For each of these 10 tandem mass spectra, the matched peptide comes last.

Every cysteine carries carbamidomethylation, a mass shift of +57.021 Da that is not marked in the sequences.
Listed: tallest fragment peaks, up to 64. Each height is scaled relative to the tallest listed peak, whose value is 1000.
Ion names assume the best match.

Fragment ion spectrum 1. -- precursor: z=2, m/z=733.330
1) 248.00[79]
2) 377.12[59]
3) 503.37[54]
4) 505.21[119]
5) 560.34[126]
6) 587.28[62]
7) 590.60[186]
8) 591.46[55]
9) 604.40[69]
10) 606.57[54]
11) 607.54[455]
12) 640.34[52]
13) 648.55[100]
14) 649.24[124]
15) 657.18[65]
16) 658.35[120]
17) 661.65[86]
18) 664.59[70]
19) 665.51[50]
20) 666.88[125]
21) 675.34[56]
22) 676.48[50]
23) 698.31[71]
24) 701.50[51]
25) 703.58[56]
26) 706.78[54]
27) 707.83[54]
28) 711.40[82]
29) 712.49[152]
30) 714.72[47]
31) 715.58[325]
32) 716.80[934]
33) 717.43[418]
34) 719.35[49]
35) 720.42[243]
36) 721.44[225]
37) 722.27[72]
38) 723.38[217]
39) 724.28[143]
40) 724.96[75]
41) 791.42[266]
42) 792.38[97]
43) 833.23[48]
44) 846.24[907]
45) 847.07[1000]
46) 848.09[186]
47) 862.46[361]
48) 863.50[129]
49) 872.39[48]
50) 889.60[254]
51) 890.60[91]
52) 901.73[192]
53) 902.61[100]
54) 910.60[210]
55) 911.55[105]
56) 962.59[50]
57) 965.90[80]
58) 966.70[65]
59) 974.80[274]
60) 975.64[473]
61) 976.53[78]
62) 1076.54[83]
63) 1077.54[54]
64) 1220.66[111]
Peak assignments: y4 at 503.37; y5 at 560.34; b6-NH3 at 587.28; b6 at 604.40; b7-NH3 at 658.35; b7 at 675.34; y6 at 720.42; y7 at 791.42; y7 isotope at 792.38; y8 at 862.46; y8 isotope at 863.50; y9 at 975.64; y9 isotope at 976.53; y10 at 1076.54; y10 isotope at 1077.54; y12 at 1220.66
Match: NMGSTLAACGDVNR
Probability correct: 0.99
Matched intensity: 22%
Bond coverage: 8 of 13
Neutral mass: 1464.645 Da
Order not shown by the fragments: N1-M2, G3-S4, D11-R14

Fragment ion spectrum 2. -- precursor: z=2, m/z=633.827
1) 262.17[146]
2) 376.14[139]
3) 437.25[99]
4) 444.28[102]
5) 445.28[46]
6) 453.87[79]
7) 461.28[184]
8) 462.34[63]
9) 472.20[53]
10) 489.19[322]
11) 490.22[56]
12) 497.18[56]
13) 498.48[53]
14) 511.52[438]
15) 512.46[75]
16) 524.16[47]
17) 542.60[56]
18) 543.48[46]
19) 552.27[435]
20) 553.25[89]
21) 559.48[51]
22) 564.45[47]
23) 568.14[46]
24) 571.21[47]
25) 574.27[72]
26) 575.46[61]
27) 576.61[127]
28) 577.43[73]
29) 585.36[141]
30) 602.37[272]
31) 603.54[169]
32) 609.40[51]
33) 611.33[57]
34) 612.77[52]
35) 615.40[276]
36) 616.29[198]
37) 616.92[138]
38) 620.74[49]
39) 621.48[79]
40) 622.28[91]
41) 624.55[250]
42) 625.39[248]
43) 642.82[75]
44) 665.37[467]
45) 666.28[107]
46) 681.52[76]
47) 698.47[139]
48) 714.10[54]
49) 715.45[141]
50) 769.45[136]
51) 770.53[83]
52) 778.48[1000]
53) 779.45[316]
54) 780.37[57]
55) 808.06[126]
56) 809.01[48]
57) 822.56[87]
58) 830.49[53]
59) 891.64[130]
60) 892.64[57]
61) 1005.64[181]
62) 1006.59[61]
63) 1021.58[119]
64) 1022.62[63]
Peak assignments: b2 at 262.17; b3 at 376.14; y3 at 437.25; a4 at 461.28; b4-NH3 at 472.20; b4 at 489.19; b4 isotope at 490.22; y4 at 552.27; y4 isotope at 553.25; b5-NH3 at 585.36; b5 at 602.37; y5 at 665.37; y5 isotope at 666.28; b6-NH3 at 698.47; b6 at 715.45; y6 at 778.48; y6 isotope at 779.45; b7 at 830.49; y7 at 891.64; y7 isotope at 892.64; y8 at 1005.64; y8 isotope at 1006.59
Match: FNNILIDFDR
Probability correct: 0.99
Matched intensity: 52%
Bond coverage: 6 of 9
Neutral mass: 1265.639 Da
Order not shown by the fragments: F1-N2, F8-R10

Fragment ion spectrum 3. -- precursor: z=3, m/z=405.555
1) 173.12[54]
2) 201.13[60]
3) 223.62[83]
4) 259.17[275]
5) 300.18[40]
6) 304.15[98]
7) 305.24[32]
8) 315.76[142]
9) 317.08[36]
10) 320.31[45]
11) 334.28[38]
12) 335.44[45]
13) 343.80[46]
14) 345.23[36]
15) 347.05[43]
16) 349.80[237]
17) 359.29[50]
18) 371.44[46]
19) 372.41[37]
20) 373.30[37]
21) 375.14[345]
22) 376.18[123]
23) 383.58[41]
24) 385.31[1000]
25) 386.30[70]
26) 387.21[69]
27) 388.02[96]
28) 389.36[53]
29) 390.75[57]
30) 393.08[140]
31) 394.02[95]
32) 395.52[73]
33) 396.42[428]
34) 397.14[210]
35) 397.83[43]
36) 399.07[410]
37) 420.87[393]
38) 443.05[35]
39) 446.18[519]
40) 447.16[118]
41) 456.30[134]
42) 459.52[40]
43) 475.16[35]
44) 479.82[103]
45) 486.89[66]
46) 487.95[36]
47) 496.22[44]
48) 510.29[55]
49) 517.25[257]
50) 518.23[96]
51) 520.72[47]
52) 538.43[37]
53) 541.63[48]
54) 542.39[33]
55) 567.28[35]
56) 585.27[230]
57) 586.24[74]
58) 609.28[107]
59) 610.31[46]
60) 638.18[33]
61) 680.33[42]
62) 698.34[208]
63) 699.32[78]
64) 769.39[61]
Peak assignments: y4^2 at 223.62; y5^2 at 259.17; y2 at 304.15; y6^2 at 315.76; b6^2 at 349.80; y3 at 375.14; y3 isotope at 376.18; b7^2 at 385.31; b3 at 399.07; b8^2 at 420.87; y4 at 446.18; y4 isotope at 447.16; b4 or b9^2 at 456.30; y5 at 517.25; y5 isotope at 518.23; b5-H2O at 567.28; b5 at 585.27; b5 isotope at 586.24; b6-H2O at 680.33; b6 at 698.34; b6 isotope at 699.32; b7 at 769.39
Match: RLEGEIAAAER
Probability correct: 0.99
Matched intensity: 64%
Bond coverage: 6 of 10
Neutral mass: 1213.643 Da
Order not shown by the fragments: R1-E3, G4-E5, E10-R11

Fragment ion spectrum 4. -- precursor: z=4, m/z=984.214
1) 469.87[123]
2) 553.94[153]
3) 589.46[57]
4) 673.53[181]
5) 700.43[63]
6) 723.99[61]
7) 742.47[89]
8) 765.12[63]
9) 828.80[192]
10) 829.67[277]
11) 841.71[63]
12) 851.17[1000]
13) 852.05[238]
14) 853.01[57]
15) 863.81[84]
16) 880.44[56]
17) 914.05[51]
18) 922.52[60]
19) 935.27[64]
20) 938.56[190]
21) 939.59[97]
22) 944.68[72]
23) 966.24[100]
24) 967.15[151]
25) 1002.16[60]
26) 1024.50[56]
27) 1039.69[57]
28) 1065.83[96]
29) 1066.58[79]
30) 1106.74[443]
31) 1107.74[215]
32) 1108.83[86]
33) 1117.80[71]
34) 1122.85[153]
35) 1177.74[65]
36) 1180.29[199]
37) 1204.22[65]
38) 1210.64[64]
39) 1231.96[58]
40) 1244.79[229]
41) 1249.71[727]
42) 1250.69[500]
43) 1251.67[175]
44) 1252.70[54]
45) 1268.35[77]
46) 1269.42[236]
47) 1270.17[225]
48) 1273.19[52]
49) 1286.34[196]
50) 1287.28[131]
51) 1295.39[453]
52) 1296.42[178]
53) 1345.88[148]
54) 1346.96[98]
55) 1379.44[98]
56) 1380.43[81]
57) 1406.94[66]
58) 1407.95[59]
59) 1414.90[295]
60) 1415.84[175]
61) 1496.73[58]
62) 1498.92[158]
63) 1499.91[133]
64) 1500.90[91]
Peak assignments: y9^2 at 469.87; y11^2 at 553.94; y12^2 at 589.46; y14^2 at 673.53; b13^2 at 700.43; y15^2 at 723.99; y7 at 742.47; b14^2 at 765.12; y8 at 841.71; b16^2 at 851.17; y9 at 938.56; y9 isotope at 939.59; y19^2 at 967.15; y20^2 at 1024.50; y11 at 1106.74; y11 isotope at 1107.74; y22^2 at 1117.80; b21^2 at 1122.85; y12 at 1177.74; b22^2 at 1180.29; b23^2 at 1244.79; y25^2 at 1268.35; y37^3 at 1269.42; b24-H2O^2 at 1286.34; b24^2 at 1295.39; y14 at 1345.88; y14 isotope at 1346.96; b26^2 at 1379.44; b27^2 at 1414.90; b29^2 at 1498.92
Match: KNAGRPPVDADYDEGDADDELDETPAAPAPVAEAAKPR
Probability correct: 0.90
Matched intensity: 55%
Bond coverage: 15 of 37
Neutral mass: 3932.827 Da
Order not shown by the fragments: N2-D13, G15-D16, A17-D18, E20-L21, P25-A26, P28-A29, A32-R38

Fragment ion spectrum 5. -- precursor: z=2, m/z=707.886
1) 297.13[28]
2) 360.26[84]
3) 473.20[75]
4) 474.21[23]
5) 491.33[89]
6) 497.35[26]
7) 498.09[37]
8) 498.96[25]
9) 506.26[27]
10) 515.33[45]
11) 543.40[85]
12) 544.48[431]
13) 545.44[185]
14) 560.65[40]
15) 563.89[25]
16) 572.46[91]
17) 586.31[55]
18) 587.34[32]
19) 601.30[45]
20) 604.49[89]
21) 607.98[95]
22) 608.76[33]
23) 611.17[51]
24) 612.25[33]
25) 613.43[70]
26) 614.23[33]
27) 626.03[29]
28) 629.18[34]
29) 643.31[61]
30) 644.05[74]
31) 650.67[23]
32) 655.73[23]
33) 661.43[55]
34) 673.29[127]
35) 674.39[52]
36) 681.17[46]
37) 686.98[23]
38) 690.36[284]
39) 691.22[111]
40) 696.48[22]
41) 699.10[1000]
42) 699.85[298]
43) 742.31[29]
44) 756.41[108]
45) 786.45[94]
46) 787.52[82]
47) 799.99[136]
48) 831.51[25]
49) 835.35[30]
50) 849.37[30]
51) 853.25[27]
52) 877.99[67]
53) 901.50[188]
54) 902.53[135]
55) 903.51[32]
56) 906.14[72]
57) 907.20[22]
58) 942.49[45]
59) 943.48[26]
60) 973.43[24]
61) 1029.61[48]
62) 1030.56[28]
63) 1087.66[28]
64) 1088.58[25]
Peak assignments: y3 at 360.26; y4 at 473.20; y4 isotope at 474.21; b5-NH3 at 497.35; y10^2 at 572.46; y5 at 586.31; y11^2 at 607.98; b6-H2O at 611.17; b6 at 629.18; y6 at 673.29; y6 isotope at 674.39; precursor-H2O^2 at 699.10; precursor-NH3^2 at 699.85; b7 at 742.31; y7 at 786.45; y8 at 901.50; y8 isotope at 902.53; b9 at 942.49; b9 isotope at 943.48; y9 at 1029.61; y9 isotope at 1030.56
Match: EAANKDLSLIANR
Probability correct: 0.99
Matched intensity: 48%
Bond coverage: 9 of 12
Neutral mass: 1413.757 Da
Order not shown by the fragments: E1-A2, A11-R13

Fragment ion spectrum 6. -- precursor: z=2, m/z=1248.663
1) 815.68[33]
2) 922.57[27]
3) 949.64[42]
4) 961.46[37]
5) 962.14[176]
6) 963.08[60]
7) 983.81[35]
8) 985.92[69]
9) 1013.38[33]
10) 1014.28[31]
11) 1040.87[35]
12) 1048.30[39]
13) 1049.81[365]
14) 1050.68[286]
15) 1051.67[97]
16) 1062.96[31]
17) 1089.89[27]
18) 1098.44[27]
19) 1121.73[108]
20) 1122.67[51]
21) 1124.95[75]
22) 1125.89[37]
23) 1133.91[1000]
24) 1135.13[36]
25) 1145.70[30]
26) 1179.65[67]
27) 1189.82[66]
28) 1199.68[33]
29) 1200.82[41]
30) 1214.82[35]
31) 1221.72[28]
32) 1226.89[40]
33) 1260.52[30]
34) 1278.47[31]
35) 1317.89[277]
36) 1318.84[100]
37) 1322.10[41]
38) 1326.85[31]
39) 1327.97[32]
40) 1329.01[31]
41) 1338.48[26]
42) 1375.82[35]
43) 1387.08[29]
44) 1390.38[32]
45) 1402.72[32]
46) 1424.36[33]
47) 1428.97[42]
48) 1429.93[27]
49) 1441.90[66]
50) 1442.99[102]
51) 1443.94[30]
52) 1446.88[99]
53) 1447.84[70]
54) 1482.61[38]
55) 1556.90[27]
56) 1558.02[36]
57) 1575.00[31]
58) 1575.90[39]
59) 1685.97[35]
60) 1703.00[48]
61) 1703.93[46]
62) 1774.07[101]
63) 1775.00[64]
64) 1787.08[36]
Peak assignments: b9 at 922.57; y21^2 at 1049.81; y11 or b10 at 1050.68; y12 at 1121.73; y12 isotope at 1122.67; y23^2 at 1133.91; b11 at 1179.65; y14 at 1317.89; y14 isotope at 1318.84; b13 at 1375.82; y15 at 1446.88; y15 isotope at 1447.84; y16-H2O at 1556.90; y16 at 1575.00; y17-NH3 at 1685.97; y17 at 1703.00; y17 isotope at 1703.93; y18 at 1774.07; y18 isotope at 1775.00; b17 at 1787.08
Match: TEPAPQVAQQEPVAPSRPAAVAPGK
Probability correct: 0.99
Matched intensity: 60%
Bond coverage: 9 of 24
Neutral mass: 2495.311 Da
Order not shown by the fragments: T1-E2, P3-A4, P5-V7, P12-V13, A14-R17, P18-K25

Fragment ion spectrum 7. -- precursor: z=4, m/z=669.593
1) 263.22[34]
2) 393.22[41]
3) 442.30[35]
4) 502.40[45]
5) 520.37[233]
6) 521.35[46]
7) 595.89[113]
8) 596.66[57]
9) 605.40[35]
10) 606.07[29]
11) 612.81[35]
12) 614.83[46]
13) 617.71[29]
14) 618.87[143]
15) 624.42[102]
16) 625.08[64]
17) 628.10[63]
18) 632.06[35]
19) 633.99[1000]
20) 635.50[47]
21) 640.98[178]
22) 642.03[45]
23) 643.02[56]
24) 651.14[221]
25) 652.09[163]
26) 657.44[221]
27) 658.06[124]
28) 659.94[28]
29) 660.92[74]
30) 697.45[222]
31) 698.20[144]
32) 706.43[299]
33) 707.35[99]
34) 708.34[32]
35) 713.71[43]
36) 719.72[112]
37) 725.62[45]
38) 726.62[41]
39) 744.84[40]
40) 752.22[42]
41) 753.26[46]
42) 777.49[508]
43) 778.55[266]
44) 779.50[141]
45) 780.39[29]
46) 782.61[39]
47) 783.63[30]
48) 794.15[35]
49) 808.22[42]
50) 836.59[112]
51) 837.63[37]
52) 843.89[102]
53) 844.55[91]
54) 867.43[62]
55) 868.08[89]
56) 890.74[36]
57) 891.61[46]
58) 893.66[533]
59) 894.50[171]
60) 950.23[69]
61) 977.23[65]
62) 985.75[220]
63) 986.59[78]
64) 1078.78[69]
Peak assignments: y4 at 520.37; y4 isotope at 521.35; b11^2 at 605.40; b17^3 at 633.99; b12^2 at 640.98; b18^3 at 657.44; b13^2 at 697.45; y5 at 706.43; y5 isotope at 707.35; b19^3 at 719.72; y6 at 777.49; y6 isotope at 778.55; b15^2 at 836.59; b22^3 at 843.89; y7 at 890.74; b16^2 at 893.66; b18^2 at 985.75; b19^2 at 1078.78
Match: HVAETTGRDLEALYDNIAWPLYK
Probability correct: 0.99
Matched intensity: 58%
Bond coverage: 9 of 22
Neutral mass: 2674.343 Da
Order not shown by the fragments: H1-E11, Y14-D15, P20-Y22

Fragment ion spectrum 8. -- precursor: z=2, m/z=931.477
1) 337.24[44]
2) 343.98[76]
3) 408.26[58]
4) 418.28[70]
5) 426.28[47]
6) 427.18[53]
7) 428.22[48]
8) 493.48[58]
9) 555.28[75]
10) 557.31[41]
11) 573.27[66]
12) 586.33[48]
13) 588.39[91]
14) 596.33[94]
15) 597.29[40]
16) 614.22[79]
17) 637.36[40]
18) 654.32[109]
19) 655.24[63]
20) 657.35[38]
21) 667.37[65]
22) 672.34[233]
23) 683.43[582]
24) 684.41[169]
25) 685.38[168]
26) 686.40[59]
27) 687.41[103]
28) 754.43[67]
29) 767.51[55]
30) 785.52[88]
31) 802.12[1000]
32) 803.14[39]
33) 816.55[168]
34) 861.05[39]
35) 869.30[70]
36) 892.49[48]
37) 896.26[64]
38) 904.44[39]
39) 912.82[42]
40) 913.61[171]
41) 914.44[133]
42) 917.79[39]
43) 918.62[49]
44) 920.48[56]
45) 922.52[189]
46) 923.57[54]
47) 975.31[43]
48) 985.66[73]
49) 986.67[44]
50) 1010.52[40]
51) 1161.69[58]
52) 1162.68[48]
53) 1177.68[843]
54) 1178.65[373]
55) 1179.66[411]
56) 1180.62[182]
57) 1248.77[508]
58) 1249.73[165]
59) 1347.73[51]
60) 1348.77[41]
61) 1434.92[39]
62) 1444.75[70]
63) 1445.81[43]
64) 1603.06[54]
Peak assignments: y4 at 418.28; b4 at 428.22; b6-H2O at 596.33; b6 at 614.22; a7 at 657.35; b7-H2O at 667.37; y7 at 683.43; y7 isotope at 684.41; b7 at 685.38; b7 isotope at 686.40; y18^2 at 802.12; y10-H2O at 904.44; b13-H2O at 1161.69; b13-H2O isotope at 1162.68; y13 at 1177.68; y13 isotope at 1178.65; b13 at 1179.66; b13 isotope at 1180.62; y14 at 1248.77; y14 isotope at 1249.73; y15 at 1347.73; y15 isotope at 1348.77; y16 at 1434.92; b16 at 1444.75; b16 isotope at 1445.81
Match: CVPASVAPSAPAAPPAPSSK
Probability correct: 0.99
Matched intensity: 65%
Bond coverage: 7 of 19
Neutral mass: 1860.939 Da
Order not shown by the fragments: C1-V2, P3-A4, P8-A13, P14-A16, P17-K20

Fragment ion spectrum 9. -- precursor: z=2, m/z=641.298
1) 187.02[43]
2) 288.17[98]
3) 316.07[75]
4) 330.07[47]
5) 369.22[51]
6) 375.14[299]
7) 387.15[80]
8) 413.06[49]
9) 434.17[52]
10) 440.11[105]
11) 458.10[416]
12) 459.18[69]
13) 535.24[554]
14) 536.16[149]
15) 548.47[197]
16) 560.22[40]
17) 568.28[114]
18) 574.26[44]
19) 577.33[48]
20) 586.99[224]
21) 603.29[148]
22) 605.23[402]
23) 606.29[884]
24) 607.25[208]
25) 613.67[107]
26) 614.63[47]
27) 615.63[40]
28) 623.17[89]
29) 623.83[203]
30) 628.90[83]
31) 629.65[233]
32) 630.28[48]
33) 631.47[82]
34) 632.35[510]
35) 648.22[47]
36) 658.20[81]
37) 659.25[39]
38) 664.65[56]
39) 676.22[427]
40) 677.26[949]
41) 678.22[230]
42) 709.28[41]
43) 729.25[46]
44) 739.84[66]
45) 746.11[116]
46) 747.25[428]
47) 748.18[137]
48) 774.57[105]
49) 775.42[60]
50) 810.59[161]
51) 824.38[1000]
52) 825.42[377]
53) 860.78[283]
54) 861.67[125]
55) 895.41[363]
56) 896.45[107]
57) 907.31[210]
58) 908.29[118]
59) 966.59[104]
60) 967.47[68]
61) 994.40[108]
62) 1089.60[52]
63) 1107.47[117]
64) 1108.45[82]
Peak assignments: b2 at 187.02; y2 at 288.17; b3 at 316.07; y6-H2O^2 at 330.07; b4-H2O at 369.22; y3 at 375.14; b4 at 387.15; b5-H2O at 440.11; b5 at 458.10; b5 isotope at 459.18; y4 at 535.24; y4 isotope at 536.16; y10^2 at 548.47; b6 at 605.23; y5 at 606.29; y5 isotope at 607.25; precursor-H2O^2 at 632.35; a7 at 648.22; b7-H2O at 658.20; b7 at 676.22; y6 at 677.26; y6 isotope at 678.22; b8-H2O at 729.25; b8 at 747.25; b8 isotope at 748.18; y7 at 824.38; y7 isotope at 825.42; y8 at 895.41; y8 isotope at 896.45; b9 at 907.31; b9 isotope at 908.29; b10 at 994.40; b11 at 1107.47; b11 isotope at 1108.45
Match: GEEAAFAACSLR
Probability correct: 0.99
Matched intensity: 75%
Bond coverage: 10 of 11
Neutral mass: 1280.581 Da
Order not shown by the fragments: G1-E2

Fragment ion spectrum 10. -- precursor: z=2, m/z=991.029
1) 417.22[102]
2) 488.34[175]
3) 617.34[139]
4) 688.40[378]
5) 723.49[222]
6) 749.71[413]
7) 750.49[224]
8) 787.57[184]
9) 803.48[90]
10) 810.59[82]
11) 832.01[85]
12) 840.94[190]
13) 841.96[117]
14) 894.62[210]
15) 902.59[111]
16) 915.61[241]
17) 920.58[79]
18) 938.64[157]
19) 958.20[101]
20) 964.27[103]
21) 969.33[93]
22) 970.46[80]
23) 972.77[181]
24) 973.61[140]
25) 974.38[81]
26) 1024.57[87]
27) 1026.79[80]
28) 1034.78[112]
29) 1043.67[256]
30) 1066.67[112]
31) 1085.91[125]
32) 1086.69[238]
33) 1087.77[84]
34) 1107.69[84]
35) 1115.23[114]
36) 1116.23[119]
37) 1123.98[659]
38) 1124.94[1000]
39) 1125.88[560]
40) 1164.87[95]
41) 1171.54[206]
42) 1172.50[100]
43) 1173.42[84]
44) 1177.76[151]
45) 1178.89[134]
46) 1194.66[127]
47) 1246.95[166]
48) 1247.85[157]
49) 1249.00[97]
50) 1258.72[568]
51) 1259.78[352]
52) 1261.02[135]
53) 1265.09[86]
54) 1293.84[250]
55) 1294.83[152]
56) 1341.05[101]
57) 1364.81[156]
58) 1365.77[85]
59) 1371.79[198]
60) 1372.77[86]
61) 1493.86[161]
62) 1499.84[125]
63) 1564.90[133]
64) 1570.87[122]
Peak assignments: y5 at 417.22; y6 at 488.34; y7 at 617.34; y8 at 688.40; b7 at 723.49; y9 at 787.57; b8 at 810.59; y10 at 915.61; b9-H2O at 920.58; b9 at 938.64; y11 at 1043.67; b10 at 1066.67; y12 at 1171.54; y12 isotope at 1172.50; b11-NH3 at 1177.76; b11-NH3 isotope at 1178.89; b11 at 1194.66; y13 at 1258.72; y13 isotope at 1259.78; b12 at 1293.84; b12 isotope at 1294.83; b13 at 1364.81; b13 isotope at 1365.77; y14 at 1371.79; y14 isotope at 1372.77; b14 at 1493.86; y15 at 1499.84; b15 at 1564.90; y16 at 1570.87
Match: SPLLAQLSQQQVAEAGGAGR
Probability correct: 0.99
Matched intensity: 45%
Bond coverage: 12 of 19
Neutral mass: 1980.043 Da
Order not shown by the fragments: S1-L4, G16-R20

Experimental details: Organism(s): Chlamydomonas reinhardtii. Protease: trypsin. Expect fragment mass errors of up to 0.5 m/z.